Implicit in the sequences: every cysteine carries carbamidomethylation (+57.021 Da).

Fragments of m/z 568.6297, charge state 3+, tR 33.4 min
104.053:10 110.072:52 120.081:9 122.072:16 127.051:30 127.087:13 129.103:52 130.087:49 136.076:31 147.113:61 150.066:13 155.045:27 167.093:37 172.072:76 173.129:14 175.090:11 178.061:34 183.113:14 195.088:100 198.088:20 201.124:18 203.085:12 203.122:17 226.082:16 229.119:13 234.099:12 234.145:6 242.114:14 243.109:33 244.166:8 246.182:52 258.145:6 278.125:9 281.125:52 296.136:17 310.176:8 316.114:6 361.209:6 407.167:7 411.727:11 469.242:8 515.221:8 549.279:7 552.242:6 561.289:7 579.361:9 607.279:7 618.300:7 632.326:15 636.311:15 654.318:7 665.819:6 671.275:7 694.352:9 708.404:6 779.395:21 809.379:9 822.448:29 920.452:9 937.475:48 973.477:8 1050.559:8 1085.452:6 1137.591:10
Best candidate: GHTTGLSLN(+0.98)NERLYK
Estimated confidence: secure, 99%
Alternatives: none close
Modifications: deamidation on N9; Molecular formula: C73H118N22O25; Theoretical neutral mass: 1702.8638 Da; Share of listed intensity explained: 54%; Bonds covered: 10 of 14; Source protein: Microsomal triglyceride transfer protein large subunit (Mttp, O08601); Order not fixed by the main ion series: G1-H2, T4-L6, R12-L13
Peaks accounted for: 195.09: b2, 147.11: y1, 129.10: y1-H2O, 110.07: immonium H, 130.09: y1-NH3, 937.48: y7, 167.09: a2, 136.08: immonium Y, 822.45: y6, 779.40: b14^2+, 201.12: internal-LS, 296.14: b3, 636.31: b7-H2O, 173.13: internal-LS-CO, 183.11: internal-LS-H2O, 229.12: internal-LN(+0.98), 411.73: y6^2+, 1137.59: y9, 920.45: y7-NH3, 278.13: b3-H2O, 579.36: y4, 310.18: y2, 515.22: internal-N(+0.98)NER, 1050.56: y8, 469.24: y7^2+, 654.32: b7, 549.28: b6-H2O, 258.15: internal-GLS, 708.40: y5

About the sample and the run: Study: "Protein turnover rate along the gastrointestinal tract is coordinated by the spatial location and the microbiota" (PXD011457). The sample material stems from Mus musculus. Conditions of this sample: fraction: SAX fraction pH 3. Proteolysis was carried out with trypsin. Ions fragmented via HCD.